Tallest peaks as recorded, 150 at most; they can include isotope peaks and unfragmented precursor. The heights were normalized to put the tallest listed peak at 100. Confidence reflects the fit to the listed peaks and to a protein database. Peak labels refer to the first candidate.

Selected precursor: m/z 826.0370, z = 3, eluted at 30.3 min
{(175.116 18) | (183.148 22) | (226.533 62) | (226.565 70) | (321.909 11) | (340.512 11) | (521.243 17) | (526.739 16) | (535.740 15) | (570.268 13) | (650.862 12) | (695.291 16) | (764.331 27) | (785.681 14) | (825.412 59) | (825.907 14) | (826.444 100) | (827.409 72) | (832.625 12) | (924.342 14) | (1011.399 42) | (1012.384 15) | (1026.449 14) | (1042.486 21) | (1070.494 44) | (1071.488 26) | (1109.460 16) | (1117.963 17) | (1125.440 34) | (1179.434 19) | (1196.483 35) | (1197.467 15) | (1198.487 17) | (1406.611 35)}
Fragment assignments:
y1 +R 175.116
y4 +SC[Carbamidomethyl]V 521.243
y6 +NE 764.331
y8 +SC[Carbamidomethyl] 1011.399
y9 +N 1125.440
y10 +A 1196.483
y12 +PL 1406.611
y19++ 1117.963
b9 1070.494
b9++ 535.740
y10-NH3 1179.434
y12-NH3++ 695.291
y19-NH3++ 1109.460
b9-H2O++ 526.739
a9 1042.486
Best candidate: LQC[Carbamidomethyl]RPC[Carbamidomethyl]GPTPLANSC[Carbamidomethyl]NESC[Carbamidomethyl]VR [90%]
Cleavages seen: 8 of 20; Measured neutral mass: 2475.089 Da; Order not fixed by the main ion series: L1-Q2, C3-T9, P10-L11, S14-C15, N16-E17, S18-V20

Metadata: Conditions of this sample: material: tomb wall material. Digestion protease: trypsin. Measurements were performed with Orbitrap Exploris 480 as the instrument.